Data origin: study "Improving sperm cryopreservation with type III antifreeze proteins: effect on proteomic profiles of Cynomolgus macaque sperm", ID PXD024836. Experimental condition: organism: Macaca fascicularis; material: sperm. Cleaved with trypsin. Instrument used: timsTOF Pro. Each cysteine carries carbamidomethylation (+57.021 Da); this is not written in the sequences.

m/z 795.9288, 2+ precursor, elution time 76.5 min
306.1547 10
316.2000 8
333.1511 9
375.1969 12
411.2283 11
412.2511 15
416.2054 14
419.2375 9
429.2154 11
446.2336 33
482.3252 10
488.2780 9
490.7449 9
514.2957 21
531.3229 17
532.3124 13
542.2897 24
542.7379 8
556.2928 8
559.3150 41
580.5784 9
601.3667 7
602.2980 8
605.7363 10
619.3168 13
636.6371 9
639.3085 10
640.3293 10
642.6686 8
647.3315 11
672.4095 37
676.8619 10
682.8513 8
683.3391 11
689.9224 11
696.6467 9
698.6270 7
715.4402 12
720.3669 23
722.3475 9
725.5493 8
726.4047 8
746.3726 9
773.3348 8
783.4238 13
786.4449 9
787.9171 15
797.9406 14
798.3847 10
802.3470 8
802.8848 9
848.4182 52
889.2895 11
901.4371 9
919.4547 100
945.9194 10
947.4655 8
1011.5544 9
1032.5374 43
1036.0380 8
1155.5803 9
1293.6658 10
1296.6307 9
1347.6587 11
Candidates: {"LLANFLAQTEALMR": 0.99}
PTMs: none
Chemical formula: C71H119N19O20S
Precursor mass error: -10.6 ppm
Intensity explained: 57%
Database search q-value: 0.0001
Measured neutral mass: 1589.843 Da
Residues the ladder does not order: E10-A11, M13-R14
Peak assignments:
306.1547: y2+
419.2375: y3+
619.3168: y5+
720.3669: y6+
848.4182: y7+
919.4547: y8+
1032.5374: y9+
1293.6658: y11+
647.3315: y11++
682.8513: y12++
412.2511: b4+
559.3150: b5+
672.4095: b6+
602.2980: y5-NH3+
416.2054: y7-NH3++
901.4371: y8-H2O+
1347.6587: y12-NH3+
542.2897: b5-NH3+
726.4047: b7-NH3+
1155.5803: b11-NH3+
531.3229: a5+
333.1511: internal ANF
375.1969: internal NFL
446.2336: internal LANF